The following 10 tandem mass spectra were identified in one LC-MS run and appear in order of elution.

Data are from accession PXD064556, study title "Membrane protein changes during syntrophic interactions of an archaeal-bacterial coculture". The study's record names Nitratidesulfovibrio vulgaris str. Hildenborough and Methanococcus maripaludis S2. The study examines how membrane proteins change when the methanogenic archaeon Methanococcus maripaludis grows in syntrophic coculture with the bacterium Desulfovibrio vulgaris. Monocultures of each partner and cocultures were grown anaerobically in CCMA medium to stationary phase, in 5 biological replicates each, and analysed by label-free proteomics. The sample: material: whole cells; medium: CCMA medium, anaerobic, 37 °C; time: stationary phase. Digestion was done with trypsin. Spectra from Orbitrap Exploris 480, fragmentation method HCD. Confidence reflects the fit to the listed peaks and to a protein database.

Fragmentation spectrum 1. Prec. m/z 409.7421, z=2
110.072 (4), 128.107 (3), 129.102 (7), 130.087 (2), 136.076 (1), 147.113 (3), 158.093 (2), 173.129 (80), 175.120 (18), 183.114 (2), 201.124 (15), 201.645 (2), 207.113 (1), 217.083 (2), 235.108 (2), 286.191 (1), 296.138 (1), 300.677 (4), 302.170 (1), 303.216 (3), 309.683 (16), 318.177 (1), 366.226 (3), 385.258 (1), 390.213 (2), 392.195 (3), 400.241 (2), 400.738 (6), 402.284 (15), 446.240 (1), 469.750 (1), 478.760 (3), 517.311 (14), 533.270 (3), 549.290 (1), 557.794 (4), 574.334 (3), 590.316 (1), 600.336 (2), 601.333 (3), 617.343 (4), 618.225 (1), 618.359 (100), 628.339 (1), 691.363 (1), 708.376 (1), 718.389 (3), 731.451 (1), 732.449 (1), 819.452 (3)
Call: SITDVKR - 95%
Calculated monoisotopic mass: 817.4658 Da; Backbone bonds with an ion: 6 of 6; Precursor neutral mass: 817.470 Da; Order taken from the database: none
Assignments:
y1 175.12
y2 303.22
y3 402.28
y4 517.31
y5 618.36
y5(2+) 309.68
y6 731.45
y6(2+) 366.23
b2 201.12
b3 302.17
y1-17 158.09
y2-17 286.19
y3-17 385.26
y5-17 601.33
y5-18(2+) 300.68
b2-18 183.11
a2 173.13
parent-18(2+) 400.74
TD internal 217.08

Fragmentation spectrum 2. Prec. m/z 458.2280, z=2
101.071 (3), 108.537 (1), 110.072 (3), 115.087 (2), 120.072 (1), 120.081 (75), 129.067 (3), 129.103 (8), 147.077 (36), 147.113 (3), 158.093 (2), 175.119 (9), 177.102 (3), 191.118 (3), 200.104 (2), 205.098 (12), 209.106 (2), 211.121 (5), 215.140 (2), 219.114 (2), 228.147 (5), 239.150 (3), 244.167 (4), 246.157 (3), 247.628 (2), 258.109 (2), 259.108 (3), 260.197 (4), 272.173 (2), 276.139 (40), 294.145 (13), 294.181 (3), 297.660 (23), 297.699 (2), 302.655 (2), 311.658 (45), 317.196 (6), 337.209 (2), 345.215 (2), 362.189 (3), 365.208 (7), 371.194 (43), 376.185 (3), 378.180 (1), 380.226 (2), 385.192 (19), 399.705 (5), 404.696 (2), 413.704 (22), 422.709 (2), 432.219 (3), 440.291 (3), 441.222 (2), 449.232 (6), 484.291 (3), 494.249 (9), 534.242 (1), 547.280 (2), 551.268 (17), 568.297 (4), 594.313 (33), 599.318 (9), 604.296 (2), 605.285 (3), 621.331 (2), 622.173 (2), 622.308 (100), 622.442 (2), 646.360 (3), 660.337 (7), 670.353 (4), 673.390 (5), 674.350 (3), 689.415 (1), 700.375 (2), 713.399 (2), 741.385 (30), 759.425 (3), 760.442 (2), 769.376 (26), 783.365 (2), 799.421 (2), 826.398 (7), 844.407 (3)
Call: ARHEGAFGA - 99%
Calculated monoisotopic mass: 914.4359 Da; Backbone bonds with an ion: 8 of 8; Precursor neutral mass: 914.441 Da; Order taken from the database: none
Assignments:
y2 147.08
y3 294.15
y8 844.41
y8(2+) 422.71
b2 228.15
b3 365.21
b4 494.25
b4(2+) 247.63
b5 551.27
b5(2+) 276.14
b6 622.31
b6(2+) 311.66
b7 769.38
b7(2+) 385.19
b8 826.40
b8(2+) 413.70
y2-18 129.07
b2-17 211.12
b5-17 534.24
b6-18 604.30
b6-17 605.29
b6-18(2+) 302.66
b7-18(2+) 376.19
b8-18(2+) 404.70
a3 337.21
a6 594.31
a7 741.39
FG-28 internal 177.10
AF-28 internal 191.12
FG internal 205.10
AF internal 219.11
EGA internal 258.11
H immonium 110.07
F immonium 120.08
Further peaks fit a co-eluting peptide: VRIDDAAR, 2+, precursor 458.26. Ions: y1 175.12, y2 246.16, y3 317.20, y4 432.22, b4 484.29, b5 599.32, y6 660.34, b6 670.35

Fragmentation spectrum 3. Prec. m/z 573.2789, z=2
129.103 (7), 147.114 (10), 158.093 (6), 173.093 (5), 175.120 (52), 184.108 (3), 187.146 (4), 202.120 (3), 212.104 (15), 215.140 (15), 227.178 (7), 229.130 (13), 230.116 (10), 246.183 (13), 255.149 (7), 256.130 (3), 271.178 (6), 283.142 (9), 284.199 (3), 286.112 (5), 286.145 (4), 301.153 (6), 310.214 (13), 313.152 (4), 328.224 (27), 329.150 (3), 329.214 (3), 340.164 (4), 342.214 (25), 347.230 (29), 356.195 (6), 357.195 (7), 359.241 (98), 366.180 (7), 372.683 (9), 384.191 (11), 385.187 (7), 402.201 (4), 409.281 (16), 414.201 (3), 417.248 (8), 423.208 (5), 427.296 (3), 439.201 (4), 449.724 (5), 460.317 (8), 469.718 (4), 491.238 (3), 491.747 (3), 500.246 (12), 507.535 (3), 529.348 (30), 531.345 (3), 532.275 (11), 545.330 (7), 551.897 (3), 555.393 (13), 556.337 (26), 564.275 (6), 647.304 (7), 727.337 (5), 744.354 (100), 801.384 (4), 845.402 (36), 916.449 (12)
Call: AGTATPDDIER - 99%
Calculated monoisotopic mass: 1144.5360 Da; Backbone bonds with an ion: 7 of 10; Precursor neutral mass: 1144.543 Da; Order taken from the database: A1-T3, I9-E10
Assignments:
y1 175.12
y3 417.25
y4 532.28
y5 647.30
y6 744.35
y6(2+) 372.68
y7 845.40
y7(2+) 423.21
y8 916.45
b3 230.12
b4 301.15
b5 402.20
y1-17 158.09
y6-17 727.34
y7-18(2+) 414.20
y8-18(2+) 449.72
y9-18(2+) 500.25
b3-18 212.10
b4-18 283.14
b5-18 384.19
a3 202.12
parent-18(2+) 564.28
TA internal 173.09

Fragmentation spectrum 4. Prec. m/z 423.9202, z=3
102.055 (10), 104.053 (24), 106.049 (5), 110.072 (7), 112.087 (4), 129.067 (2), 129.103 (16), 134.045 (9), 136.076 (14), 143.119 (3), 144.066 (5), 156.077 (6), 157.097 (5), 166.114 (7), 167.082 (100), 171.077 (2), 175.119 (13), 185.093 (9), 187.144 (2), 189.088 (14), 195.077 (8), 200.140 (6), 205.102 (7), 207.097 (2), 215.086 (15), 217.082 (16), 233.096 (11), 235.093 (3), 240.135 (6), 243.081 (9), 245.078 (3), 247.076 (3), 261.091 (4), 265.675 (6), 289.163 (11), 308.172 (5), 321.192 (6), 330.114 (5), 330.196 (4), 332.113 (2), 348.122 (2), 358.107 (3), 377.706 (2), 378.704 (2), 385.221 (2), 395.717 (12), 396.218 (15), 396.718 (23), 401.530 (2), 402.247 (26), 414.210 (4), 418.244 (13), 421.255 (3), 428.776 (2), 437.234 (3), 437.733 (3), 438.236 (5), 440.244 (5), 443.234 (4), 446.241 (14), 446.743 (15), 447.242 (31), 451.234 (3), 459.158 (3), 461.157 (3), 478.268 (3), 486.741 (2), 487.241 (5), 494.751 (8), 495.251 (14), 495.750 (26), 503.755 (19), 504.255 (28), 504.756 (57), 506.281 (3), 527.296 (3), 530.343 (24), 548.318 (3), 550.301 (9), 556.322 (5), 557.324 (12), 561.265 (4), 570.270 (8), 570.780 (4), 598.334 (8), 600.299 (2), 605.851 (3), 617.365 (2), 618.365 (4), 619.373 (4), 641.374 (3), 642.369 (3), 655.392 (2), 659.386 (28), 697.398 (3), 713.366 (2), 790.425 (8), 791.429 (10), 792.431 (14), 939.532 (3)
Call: RQELAVLERR - 90%
Calculated monoisotopic mass: 1268.7313 Da; Backbone bonds with an ion: 7 of 9; Precursor neutral mass: 1268.739 Da; Order taken from the database: Q2-E3, L7-E8
Assignments:
y1 175.12
y2(2+) 166.11
y7(2+) 428.78
y9(2+) 557.32
b3 414.21
b4 527.30
b5 598.33
b6 697.40
b8 939.53
b9(2+) 548.32
y3-17 443.23
y4-17 556.32
y5-17 655.39
parent-17(3+) 418.24
E immonium 102.06
R-17 immonium 112.09
Further peaks fit a co-eluting peptide: EMDTMEKLNR, 3+, precursor 422.87. Ions: b2 261.09, y2 289.16, y3 402.25, y4 530.34, y5 659.39, y6 790.43

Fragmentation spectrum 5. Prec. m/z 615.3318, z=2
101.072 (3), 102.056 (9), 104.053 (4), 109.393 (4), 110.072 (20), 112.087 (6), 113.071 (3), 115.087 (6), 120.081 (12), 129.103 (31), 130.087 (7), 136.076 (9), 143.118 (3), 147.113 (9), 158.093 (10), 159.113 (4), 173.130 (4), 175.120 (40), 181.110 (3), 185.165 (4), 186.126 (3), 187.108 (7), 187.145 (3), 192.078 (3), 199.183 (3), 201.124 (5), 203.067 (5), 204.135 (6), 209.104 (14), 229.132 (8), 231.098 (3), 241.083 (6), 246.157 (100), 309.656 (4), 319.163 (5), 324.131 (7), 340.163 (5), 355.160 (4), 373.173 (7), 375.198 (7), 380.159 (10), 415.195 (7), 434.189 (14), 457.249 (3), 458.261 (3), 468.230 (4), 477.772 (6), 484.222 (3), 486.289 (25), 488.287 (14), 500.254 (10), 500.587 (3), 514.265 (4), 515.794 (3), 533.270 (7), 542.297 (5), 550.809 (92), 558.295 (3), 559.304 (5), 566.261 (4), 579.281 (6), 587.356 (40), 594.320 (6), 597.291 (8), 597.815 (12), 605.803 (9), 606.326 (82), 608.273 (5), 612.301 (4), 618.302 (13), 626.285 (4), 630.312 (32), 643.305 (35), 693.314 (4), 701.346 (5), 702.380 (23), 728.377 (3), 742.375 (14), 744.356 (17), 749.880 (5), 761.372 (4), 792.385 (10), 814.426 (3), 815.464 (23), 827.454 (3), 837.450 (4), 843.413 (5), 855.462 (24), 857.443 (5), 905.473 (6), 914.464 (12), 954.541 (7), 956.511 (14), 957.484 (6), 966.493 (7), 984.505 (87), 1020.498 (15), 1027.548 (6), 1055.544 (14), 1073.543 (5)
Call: EERLDVLEAR - 99%
Calculated monoisotopic mass: 1228.6412 Da; Backbone bonds with an ion: 9 of 9; Precursor neutral mass: 1228.649 Da; Order taken from the database: none
Assignments:
y1 175.12
y2 246.16
y3 375.20
y4 488.29
y5 587.36
y6 702.38
y7 815.46
y8(2+) 486.29
y9(2+) 550.81
b3 415.20
b5 643.31
b6 742.38
b7 855.46
b8 984.51
b9 1055.54
y1-17 158.09
y2-17 229.13
y8-17 954.54
y8-17(2+) 477.77
y9-17(2+) 542.30
b2-18 241.08
b5-17 626.29
b7-18 837.45
b8-18 966.49
a1 102.06
a2 231.10
a8 956.51
a9 1027.55
parent-18(2+) 606.33
ERLD internal 514.27
R-17 immonium 112.09

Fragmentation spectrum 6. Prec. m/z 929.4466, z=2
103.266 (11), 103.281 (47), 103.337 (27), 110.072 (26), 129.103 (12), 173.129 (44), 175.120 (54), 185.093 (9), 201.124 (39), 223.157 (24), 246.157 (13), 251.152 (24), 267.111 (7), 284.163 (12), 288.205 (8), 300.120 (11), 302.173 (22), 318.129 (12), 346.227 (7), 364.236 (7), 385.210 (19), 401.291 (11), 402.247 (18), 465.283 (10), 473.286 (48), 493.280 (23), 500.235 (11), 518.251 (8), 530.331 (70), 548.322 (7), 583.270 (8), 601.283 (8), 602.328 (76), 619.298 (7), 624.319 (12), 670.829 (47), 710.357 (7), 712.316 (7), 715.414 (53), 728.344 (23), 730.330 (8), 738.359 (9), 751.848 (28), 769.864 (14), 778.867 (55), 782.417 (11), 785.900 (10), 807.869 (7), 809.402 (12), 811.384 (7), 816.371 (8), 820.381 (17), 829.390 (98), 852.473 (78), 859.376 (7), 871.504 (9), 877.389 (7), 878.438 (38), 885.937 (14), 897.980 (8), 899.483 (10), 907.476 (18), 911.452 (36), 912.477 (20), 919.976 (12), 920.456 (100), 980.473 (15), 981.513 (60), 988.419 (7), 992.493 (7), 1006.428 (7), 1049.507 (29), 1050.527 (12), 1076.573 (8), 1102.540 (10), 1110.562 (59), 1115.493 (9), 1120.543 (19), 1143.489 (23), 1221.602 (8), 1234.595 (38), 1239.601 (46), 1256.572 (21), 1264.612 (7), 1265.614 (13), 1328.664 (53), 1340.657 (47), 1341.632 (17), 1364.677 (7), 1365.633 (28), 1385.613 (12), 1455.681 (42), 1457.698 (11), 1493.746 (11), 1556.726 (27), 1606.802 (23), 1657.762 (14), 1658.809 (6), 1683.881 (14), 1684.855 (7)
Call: SLTTDTEEEHIEANLR - 99%
Calculated monoisotopic mass: 1856.8752 Da; Backbone bonds with an ion: 15 of 15; Precursor neutral mass: 1856.879 Da; Order taken from the database: none
Assignments:
y1 175.12
y2 288.21
y3 402.25
y4 473.29
y5 602.33
y6 715.41
y7 852.47
y8 981.51
y9 1110.56
y10 1239.60
y11 1340.66
y11(2+) 670.83
y12 1455.68
y12(2+) 728.34
y13 1556.73
y13(2+) 778.87
y14 1657.76
y14(2+) 829.39
y15(2+) 885.94
b2 201.12
b3 302.17
b5 518.25
b6 619.30
b8 877.39
b9 1006.43
b10 1143.49
b11 1256.57
b12 1385.61
y10-18 1221.60
y13-18(2+) 769.86
y14-18(2+) 820.38
b3-18 284.16
b4-18 385.21
b5-18 500.24
b6-18 601.28
b7-18 730.33
b8-18 859.38
b9-18 988.42
a2 173.13
a10 1115.49
HI-28 internal 223.16
HI internal 251.15
EH internal 267.11
TTD-18 internal 300.12
TTD internal 318.13
H immonium 110.07
Further peaks fit a co-eluting peptide: LTASYAALREHDELLR, 2+, precursor 929.50. Ions: y3 401.29, y4 530.33, y6 782.42, b10 1076.57, b12 1328.66, b15 1683.88

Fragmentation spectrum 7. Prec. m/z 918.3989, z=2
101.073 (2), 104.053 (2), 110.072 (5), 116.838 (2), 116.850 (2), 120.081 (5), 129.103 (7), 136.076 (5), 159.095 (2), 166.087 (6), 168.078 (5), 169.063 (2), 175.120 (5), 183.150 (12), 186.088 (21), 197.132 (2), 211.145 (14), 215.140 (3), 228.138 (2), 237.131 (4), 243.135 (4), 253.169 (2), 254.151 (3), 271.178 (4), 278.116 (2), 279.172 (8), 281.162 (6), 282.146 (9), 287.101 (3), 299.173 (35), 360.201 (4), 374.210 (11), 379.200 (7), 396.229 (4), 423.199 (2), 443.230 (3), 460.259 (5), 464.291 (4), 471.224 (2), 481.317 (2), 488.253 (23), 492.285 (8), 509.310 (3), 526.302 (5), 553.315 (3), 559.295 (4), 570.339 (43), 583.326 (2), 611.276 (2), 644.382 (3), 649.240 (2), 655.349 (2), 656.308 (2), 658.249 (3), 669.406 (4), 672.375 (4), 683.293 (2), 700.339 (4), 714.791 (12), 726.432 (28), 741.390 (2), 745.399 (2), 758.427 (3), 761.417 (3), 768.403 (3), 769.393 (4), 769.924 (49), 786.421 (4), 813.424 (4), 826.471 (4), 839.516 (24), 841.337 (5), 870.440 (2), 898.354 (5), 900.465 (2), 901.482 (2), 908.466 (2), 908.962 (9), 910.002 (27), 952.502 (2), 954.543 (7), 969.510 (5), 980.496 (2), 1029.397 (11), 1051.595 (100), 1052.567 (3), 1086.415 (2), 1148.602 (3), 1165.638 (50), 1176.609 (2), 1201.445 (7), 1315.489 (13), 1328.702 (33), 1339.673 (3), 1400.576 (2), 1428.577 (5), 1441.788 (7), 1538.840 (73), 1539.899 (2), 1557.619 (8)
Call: HVGESTDDGMGDNIELF - 90%
Calculated monoisotopic mass: 1834.7680 Da; Backbone bonds with an ion: 12 of 16; Precursor neutral mass: 1834.783 Da; Order taken from the database: H1-V2, G3-E4, S5-T6
Assignments:
y1 166.09
y2 279.17
b2 237.13
b4 423.20
b6 611.28
b8 841.34
b9 898.35
b10 1029.40
b11 1086.42
b12 1201.45
b13 1315.49
b13(2+) 658.25
b14 1428.58
b14(2+) 714.79
b15 1557.62
b13-18(2+) 649.24
a14 1400.58
M immonium 104.05
H immonium 110.07
F immonium 120.08
Further peaks fit a co-eluting peptide: QGIPLYNPDIGVPLGQR, 2+, precursor 919.01. Ions: y1 175.12, b2 186.09, b3 299.17, y3 360.20, b5 509.31, y5 570.34, y6 669.41, b6 672.38, y7 726.43, b7 786.42, y8 839.52, y9 954.54, y10 1051.60, y11 1165.64, y12 1328.70, y13 1441.79, y14 1538.84

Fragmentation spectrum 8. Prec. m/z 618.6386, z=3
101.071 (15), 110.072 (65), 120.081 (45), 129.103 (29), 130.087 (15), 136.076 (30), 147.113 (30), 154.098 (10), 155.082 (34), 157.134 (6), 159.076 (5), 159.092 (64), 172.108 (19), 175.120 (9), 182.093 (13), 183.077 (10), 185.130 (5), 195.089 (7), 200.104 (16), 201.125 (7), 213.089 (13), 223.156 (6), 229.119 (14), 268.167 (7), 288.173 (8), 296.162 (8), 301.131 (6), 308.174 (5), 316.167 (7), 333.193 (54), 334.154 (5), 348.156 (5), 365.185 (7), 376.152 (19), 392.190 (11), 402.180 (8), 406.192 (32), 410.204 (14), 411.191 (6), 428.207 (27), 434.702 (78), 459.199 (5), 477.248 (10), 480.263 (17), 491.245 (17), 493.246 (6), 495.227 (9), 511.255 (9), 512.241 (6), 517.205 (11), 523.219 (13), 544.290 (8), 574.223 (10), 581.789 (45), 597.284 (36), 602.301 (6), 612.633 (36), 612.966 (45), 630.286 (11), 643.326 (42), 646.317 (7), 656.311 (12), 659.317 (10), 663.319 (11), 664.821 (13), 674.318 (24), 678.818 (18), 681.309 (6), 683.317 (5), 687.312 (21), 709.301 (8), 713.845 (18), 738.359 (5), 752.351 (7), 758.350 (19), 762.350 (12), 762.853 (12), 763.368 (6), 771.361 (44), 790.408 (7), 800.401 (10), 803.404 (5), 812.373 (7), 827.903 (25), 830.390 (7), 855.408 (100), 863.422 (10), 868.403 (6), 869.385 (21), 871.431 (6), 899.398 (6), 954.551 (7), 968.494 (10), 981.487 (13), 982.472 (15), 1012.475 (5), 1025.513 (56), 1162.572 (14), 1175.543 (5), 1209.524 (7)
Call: QALDTYHGLPDYFWK - 99%
Calculated monoisotopic mass: 1852.8784 Da; Backbone bonds with an ion: 14 of 14; Precursor neutral mass: 1852.894 Da; Order taken from the database: none
Assignments:
y1 147.11
y2 333.19
y3 480.26
y4 643.33
y5 758.35
y6 855.41
y7 968.49
y8 1025.51
y9 1162.57
y9(2+) 581.79
y10(2+) 663.32
y11(2+) 713.85
y12(2+) 771.36
y13(2+) 827.90
y14(2+) 863.42
b2 200.10
y1-18 129.10
y1-17 130.09
y2-17 316.17
y12-18(2+) 762.35
y12-17(2+) 762.85
b2-18 182.09
b2-17 183.08
b3-17 296.16
b4-18 410.20
b4-17 411.19
b5-18 511.26
b5-17 512.24
b6-18 674.32
b7-18(2+) 406.19
b8-18 868.40
b8-17 869.39
b8-18(2+) 434.70
b9-18 981.49
b9-17 982.47
b9-18(2+) 491.25
b11-18(2+) 597.28
b12-18(2+) 678.82
b13-18(2+) 752.35
a1 101.07
a2 172.11
parent-18(3+) 612.63
parent-17(3+) 612.97
AL-28 internal 157.13
AL internal 185.13
HG internal 195.09
LD-28 internal 201.13
PD internal 213.09
LD internal 229.12
GLP internal 268.17
YH internal 301.13
HGL internal 308.17
FW internal 334.15
PDY internal 376.15
TYH internal 402.18
TYHG internal 459.20
DTYH internal 517.21
PDYF internal 523.22
PDYFW internal 709.30
H immonium 110.07
F immonium 120.08
Y immonium 136.08
W immonium 159.09

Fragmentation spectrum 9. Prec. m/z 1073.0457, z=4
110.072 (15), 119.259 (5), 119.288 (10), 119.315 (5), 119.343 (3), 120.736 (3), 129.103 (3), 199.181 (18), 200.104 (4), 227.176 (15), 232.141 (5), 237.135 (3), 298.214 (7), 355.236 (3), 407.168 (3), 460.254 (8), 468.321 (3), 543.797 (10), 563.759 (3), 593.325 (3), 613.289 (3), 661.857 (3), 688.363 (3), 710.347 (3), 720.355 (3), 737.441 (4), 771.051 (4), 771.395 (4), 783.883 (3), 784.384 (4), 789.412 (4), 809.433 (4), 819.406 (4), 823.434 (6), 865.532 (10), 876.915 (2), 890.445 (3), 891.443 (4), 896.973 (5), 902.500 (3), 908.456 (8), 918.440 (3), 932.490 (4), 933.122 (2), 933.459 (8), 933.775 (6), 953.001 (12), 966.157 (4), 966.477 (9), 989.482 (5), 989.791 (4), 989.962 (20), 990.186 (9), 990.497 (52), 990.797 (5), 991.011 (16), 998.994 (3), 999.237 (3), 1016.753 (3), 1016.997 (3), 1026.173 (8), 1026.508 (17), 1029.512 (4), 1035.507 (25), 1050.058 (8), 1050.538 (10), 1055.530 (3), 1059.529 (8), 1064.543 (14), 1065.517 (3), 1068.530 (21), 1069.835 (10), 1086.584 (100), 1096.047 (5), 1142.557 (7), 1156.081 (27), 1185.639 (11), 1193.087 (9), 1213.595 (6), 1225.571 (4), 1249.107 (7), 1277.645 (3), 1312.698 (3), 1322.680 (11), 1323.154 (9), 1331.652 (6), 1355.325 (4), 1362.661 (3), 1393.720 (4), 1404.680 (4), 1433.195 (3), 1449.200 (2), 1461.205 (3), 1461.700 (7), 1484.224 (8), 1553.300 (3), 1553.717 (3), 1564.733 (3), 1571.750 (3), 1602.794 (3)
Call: LIAPARDKPWGYGGYFADPDGHPWEVAHVPSLTLDVEGR - 99%
Calculated monoisotopic mass: 4288.1130 Da; Backbone bonds with an ion: 21 of 38; Precursor neutral mass: 4288.154 Da; Order taken from the database: P4-D7, P9-Y12, G13-Y15, P19-D20, G21-H22, P23-E25, P30-S31, L34-D35, V36-E37, G38-R39
Assignments:
y2 232.14
y4 460.25
y6 688.36
y7 789.41
y8 902.50
y10 1086.58
y10(2+) 543.80
y11 1185.64
y11(2+) 593.33
y12(2+) 661.86
y17(2+) 953.00
y19(2+) 1050.06
y21(2+) 1156.08
y21(3+) 771.05
y22(2+) 1213.60
y23(2+) 1249.11
y27(2+) 1461.21
b2 227.18
b3 298.21
b7 737.44
b8 865.53
b15(2+) 823.43
b16(2+) 896.97
b17(2+) 932.49
b20(2+) 1096.05
b22(2+) 1193.09
b25(3+) 933.12
b26(3+) 966.16
b27(2+) 1484.22
b28(3+) 1035.51
b29(3+) 1068.53
y7-18 771.40
b19-18(2+) 1029.51
a2 199.18
HV internal 237.14
PDGH internal 407.17
PWEVAH internal 720.36
H immonium 110.07
b25(3+) 13C 933.46
y27(2+) 13C 1461.70

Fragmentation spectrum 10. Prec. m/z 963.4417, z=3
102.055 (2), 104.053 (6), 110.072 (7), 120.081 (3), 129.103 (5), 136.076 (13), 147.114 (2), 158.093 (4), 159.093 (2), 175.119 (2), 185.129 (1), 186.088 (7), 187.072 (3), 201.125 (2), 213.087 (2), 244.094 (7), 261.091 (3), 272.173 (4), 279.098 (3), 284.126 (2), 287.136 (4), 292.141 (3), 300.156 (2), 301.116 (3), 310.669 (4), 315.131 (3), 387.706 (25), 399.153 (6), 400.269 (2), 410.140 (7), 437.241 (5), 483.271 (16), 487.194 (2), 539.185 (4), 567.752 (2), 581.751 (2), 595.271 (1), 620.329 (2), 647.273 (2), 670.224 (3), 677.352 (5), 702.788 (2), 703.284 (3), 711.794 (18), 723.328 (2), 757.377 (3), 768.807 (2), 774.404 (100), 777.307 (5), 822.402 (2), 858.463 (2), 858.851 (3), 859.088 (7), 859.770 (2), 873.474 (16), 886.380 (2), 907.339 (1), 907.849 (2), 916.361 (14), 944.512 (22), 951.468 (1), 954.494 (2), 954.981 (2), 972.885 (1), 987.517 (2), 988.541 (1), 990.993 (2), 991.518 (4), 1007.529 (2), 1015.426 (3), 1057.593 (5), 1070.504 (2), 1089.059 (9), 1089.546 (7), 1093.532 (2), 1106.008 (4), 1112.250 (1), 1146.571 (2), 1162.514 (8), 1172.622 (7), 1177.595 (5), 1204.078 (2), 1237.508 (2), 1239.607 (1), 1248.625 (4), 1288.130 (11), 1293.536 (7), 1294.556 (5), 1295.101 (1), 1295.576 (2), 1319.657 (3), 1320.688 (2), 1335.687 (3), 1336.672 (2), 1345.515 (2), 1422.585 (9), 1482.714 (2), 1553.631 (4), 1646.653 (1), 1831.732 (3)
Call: NADWNEREFMEMYDIAVPGHPNPR - 99%
Calculated monoisotopic mass: 2887.2806 Da; Backbone bonds with an ion: 19 of 23; Precursor neutral mass: 2887.303 Da; Order taken from the database: N1-A2, N5-R7, P21-N22
Assignments:
y1 175.12
y2 272.17
y4 483.27
y5 620.33
y5(2+) 310.67
y6 677.35
y7 774.40
y7(2+) 387.71
y8 873.47
y8(2+) 437.24
y9 944.51
y10 1057.59
y11 1172.62
y12 1335.69
b2 186.09
b3 301.12
b4 487.19
b7 886.38
b8 1015.43
b9(2+) 581.75
b10 1293.54
b10(2+) 647.27
b11 1422.59
b11(2+) 711.79
b12 1553.63
b12(2+) 777.31
b13(2+) 858.85
b14 1831.73
b14(2+) 916.36
y7-17 757.38
b11-18(2+) 702.79
b11-17(2+) 703.28
b12-17(2+) 768.81
b14-17(2+) 907.85
a2 158.09
IA internal 185.13
AD internal 187.07
NE internal 244.09
ME internal 261.09
YD internal 279.10
PGH internal 292.14
DIA internal 300.16
MYD internal 410.14
EMYD internal 539.19
E immonium 102.06
M immonium 104.05
H immonium 110.07
F immonium 120.08
Y immonium 136.08
W immonium 159.09